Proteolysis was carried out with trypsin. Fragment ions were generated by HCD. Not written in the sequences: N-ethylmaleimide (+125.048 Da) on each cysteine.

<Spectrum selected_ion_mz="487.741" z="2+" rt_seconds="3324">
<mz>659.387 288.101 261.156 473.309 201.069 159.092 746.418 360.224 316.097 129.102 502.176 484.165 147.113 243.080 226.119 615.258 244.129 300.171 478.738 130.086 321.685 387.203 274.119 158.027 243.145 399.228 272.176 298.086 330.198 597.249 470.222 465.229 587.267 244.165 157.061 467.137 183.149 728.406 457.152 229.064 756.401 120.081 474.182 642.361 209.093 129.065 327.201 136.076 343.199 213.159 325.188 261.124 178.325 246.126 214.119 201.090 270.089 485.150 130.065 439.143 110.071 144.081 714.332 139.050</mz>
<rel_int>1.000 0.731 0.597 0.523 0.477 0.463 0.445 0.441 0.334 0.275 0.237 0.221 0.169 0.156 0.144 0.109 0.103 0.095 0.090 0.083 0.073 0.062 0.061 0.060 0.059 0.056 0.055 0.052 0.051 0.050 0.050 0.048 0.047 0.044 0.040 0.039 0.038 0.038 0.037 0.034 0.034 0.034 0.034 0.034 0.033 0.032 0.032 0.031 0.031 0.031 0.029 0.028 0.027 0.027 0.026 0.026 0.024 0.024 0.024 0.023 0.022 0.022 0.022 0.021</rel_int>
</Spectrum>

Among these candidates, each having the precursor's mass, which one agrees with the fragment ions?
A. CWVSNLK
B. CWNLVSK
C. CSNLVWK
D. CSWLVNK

Option D, CSWLVNK. Matches among the b and y ions: 2 for A, 2 for B, 5 for C and 11 for D.

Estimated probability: 0.99
Peak annotations:
m/z 129.102: y1-H2O+
m/z 130.086: y1-NH3+
m/z 147.113: y1+
m/z 159.092: W immonium
m/z 201.069: a1+
m/z 213.159: LV internal
m/z 214.119: VN internal
m/z 243.145: y2-H2O+
m/z 244.129: y2-NH3+
m/z 246.126: SW-CO internal
m/z 261.156: y2+
m/z 272.176: WL-CO internal
m/z 274.119: SW internal
m/z 288.101: a2+
m/z 298.086: b2-H2O+
m/z 300.171: WL internal
m/z 316.097: b2+
m/z 321.685: y5-NH3++
m/z 327.201: LVN internal
m/z 330.198: y5++
m/z 343.199: y3-NH3+
m/z 360.224: y3+
m/z 387.203: SWL internal
m/z 473.309: y4+
m/z 474.182: a3+
m/z 478.738: precursor-H2O++
m/z 484.165: b3-H2O+
m/z 502.176: b3+
m/z 587.267: a4+
m/z 597.249: b4-H2O+
m/z 615.258: b4+
m/z 642.361: y5-NH3+
m/z 659.387: y5+
m/z 714.332: b5+
m/z 728.406: y6-H2O+
m/z 746.418: y6+